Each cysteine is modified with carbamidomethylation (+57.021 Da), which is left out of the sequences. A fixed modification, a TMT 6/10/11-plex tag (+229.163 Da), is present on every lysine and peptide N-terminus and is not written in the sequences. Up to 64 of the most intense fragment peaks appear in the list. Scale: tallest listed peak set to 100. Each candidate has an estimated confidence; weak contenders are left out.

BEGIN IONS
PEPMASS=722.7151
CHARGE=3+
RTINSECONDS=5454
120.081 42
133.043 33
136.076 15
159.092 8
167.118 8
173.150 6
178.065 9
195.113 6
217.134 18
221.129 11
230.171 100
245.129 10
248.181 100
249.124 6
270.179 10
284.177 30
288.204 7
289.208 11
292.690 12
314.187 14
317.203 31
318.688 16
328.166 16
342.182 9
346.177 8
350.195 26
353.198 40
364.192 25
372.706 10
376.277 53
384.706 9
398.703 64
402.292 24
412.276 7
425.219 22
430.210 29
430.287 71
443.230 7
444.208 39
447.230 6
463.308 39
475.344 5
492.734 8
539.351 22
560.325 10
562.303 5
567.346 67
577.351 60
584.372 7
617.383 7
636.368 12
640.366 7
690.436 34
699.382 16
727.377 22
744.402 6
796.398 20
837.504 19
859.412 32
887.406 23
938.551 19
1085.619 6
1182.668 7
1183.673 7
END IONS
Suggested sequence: SIHCCPPFTFLNSK
Probability correct: 99%
Molecular formula: C92[13C]8H154N22[15N]2O25S2
Share of listed intensity explained: 67%
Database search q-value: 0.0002
Species: Mus musculus
Observed mass: 2165.123 Da
Cleavage: one end was not made by the enzyme
Order taken from the database: none
Annotated peaks: {"376.277": "y1 +K", "463.308": "y2 +S", "577.351": "y3 +N", "690.436": "y4 +L", "837.504": "y5 +F", "938.551": "y6 +T", "1085.619": "y7 +F", "1182.668": "y8 +P", "640.366": "y9²⁺ +P", "317.203": "b1 +S", "430.287": "b2 +I", "567.346": "b3 +H", "284.177": "b3²⁺", "727.377": "b4 +C", "364.192": "b4²⁺", "887.406": "b5 +C", "444.208": "b5²⁺", "492.734": "b6²⁺ +P", "560.325": "y3-NH3", "412.276": "b2-H2O", "289.208": "a1", "402.292": "a2", "539.351": "a3", "699.382": "a4", "859.412": "a5", "167.118": "internal-PP-CO", "195.113": "internal-PP", "217.134": "internal-PF-CO", "221.129": "internal-FT-CO", "245.129": "internal-PF", "249.124": "internal-FT", "328.166": "internal-PFT-H2O", "342.182": "internal-PPF", "346.177": "internal-PFT", "443.230": "internal-PPFT", "120.081": "F immonium", "133.043": "C(cam) immonium", "230.171": "intact tag", "1183.673": "y8+i"}

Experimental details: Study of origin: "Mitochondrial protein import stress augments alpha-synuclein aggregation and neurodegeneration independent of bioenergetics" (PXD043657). Sample source (organism): Mus musculus. Proteolysis: trypsin. Tandem mass spectra were obtained on Orbitrap Fusion Lumos.